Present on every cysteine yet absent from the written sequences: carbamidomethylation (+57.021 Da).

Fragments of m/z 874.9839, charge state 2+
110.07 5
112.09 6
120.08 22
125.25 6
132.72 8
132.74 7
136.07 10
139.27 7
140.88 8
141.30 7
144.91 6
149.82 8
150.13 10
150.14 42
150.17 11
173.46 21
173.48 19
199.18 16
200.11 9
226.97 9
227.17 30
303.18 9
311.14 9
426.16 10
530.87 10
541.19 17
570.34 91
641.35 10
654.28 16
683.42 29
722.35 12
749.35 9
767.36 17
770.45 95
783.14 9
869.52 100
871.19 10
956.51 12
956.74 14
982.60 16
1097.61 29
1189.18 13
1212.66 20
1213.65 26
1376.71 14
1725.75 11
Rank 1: ILFYDDIVSLPAVQR 0.99
PTMs: none | Formula: C82H129N19O23 | Calculated mass: 1747.9509 Da | Mass error: +1.4 ppm | Share of listed intensity explained: 59% | Bond coverage: 9 of 14 | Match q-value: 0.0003 | Protein match: Eukaryotic translation initiation factor 3 subunit M (tif313, B6K815) | Position in protein: 256-270 | Species: Schizosaccharomyces japonicus | Residues whose order the peaks leave open: F3-Y4, P11-V13, Q14-R15
Assignments:
110.07 5 ?
112.09 6 ?
120.08 22 Imm-F
125.25 6 ?
132.72 8 ?
132.74 7 ?
136.07 10 Imm-Y
139.27 7 ?
140.88 8 ?
141.30 7 ?
144.91 6 ?
149.82 8 ?
150.13 10 ?
150.14 42 ?
150.17 11 ?
173.46 21 ?
173.48 19 ?
199.18 16 a2
200.11 9 ?
226.97 9 ?
227.17 30 b2
303.18 9 y2
311.14 9 internal FY
426.16 10 ?
530.87 10 ?
541.19 17 internal FYDD
570.34 91 y5
641.35 10 ?
654.28 16 ?
683.42 29 y6
722.35 12 ?
749.35 9 b6-18
767.36 17 b6
770.45 95 y7
783.14 9 ?
869.52 100 y8
871.19 10 ?
956.51 12 ?
956.74 14 ?
982.60 16 y9
1097.61 29 y10
1189.18 13 ?
1212.66 20 y11
1213.65 26 ?
1376.71 14 ?
1725.75 11 ?

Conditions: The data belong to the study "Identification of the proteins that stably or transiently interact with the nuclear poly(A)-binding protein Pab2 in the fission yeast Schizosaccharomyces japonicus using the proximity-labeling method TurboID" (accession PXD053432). The analysed material came from Schizosaccharomyces japonicus. Cells lysed in RIPA buffer; biotinylated proteins captured on streptavidin beads, trypsin-digested, desalted on SOLAµ plates; label-free nanoLC-MS/MS (Easy-nLC 1200, 60-min C18 gradient) on Orbitrap Fusion; MaxQuant search. The sample: material: vegetative cells; genotype: Pab2-TurboID fusion; treatment: bait: Pab2-TurboID proximity labeling; extract: streptavidin enrichment of biotinylated proteins. Peptides were produced with trypsin as the protease. Instrument used: Orbitrap Fusion. Fragmentation used: HCD.